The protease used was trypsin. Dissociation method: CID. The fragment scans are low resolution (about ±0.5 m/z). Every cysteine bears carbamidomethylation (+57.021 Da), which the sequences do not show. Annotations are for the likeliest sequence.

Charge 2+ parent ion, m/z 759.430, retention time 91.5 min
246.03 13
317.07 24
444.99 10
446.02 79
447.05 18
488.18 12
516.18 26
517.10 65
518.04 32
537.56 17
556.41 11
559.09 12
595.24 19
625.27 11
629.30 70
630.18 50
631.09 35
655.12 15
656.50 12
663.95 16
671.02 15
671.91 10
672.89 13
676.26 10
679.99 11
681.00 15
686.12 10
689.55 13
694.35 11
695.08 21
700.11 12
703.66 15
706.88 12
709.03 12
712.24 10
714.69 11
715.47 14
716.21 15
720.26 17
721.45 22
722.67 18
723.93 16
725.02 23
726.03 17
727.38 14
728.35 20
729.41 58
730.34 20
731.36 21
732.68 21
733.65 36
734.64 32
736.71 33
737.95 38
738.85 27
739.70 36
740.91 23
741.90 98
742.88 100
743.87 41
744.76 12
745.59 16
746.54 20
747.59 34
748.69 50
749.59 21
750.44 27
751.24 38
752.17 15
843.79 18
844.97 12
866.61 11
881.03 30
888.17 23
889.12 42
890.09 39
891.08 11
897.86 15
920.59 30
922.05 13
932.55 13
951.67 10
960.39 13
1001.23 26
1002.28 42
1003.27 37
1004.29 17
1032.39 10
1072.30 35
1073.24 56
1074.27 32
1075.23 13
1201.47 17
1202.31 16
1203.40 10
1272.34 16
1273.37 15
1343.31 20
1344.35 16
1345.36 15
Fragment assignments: 246.03: y(2), 317.07: y(3), 444.99: b(4), 446.02: y(4), 447.05: y(4) isotope, 488.18: a(5), 516.18: b(5), 517.10: y(5), 629.30: b(6) or y(12)^2+, 750.44: precursor-18^2+, 888.17: b(8), 889.12: y(8), 1001.23: b(9), 1002.28: y(9), 1072.30: b(10), 1073.24: y(10), 1074.27: y(10) isotope, 1201.47: b(11), 1202.31: b(11) isotope, 1272.34: b(12), 1273.37: b(12) isotope
Plausible peptides: {"FLLAAIQMIAEAAR": "99%"}
Modified residues: none
Cleavages seen: 8 of 13
Observed mass: 1516.845 Da
Peptide ends: one end was not made by the enzyme
Order not fixed by the main ion series: F1-A4, Q7-M8, A13-R14